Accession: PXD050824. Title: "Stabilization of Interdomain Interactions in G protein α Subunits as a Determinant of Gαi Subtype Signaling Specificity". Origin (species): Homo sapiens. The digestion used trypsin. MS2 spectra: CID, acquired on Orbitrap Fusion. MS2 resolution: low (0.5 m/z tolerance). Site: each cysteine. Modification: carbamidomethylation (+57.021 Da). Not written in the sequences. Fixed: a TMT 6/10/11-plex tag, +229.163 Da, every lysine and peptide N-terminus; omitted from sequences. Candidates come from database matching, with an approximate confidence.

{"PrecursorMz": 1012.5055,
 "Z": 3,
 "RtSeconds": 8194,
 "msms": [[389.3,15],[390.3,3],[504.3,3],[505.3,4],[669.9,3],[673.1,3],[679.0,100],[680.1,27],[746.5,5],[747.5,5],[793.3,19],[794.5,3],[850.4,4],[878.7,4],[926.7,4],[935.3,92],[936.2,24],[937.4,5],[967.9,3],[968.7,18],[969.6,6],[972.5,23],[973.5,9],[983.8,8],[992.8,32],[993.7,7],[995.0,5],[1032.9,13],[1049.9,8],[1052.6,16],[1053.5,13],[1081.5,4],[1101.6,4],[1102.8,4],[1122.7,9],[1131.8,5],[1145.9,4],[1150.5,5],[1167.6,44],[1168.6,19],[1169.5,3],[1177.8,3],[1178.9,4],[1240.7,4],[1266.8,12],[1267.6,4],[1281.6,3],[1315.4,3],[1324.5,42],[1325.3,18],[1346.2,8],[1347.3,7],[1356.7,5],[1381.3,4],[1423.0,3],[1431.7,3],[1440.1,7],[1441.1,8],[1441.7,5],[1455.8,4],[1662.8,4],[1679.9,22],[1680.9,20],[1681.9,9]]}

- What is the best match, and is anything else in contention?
  - DTSFLGSDDIGNIDVREPELEDLTR | confident, 99%

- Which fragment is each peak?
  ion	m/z
y_3	389.3
y_3+i	390.3
y_4	504.3
a_3	505.3
y_11^2	679.0
y_6	746.5
b_5 or y_13^2	793.3
y_15^2	878.7
y_16^2	935.3
b_16^2	967.9
y_8	972.5
y_8+i	973.5
y_17-H2O^2 or y_17-NH3^2	983.8
y_17^2	992.8
b_17^2	1032.9
b_8	1052.6
b_8+i	1053.5
y_9	1101.6
b_19^2	1145.9
b_9	1167.6
b_9+i	1168.6
y_10-NH3	1240.7
b_21^2	1266.8
b_22^2	1324.5
y_24^2	1346.2
y_11	1356.7
b_14-NH3	1662.8
b_14	1679.9
b_14+i	1680.9

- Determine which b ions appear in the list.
  b8, b9, b14, b16, b17, b19, b21 and b22.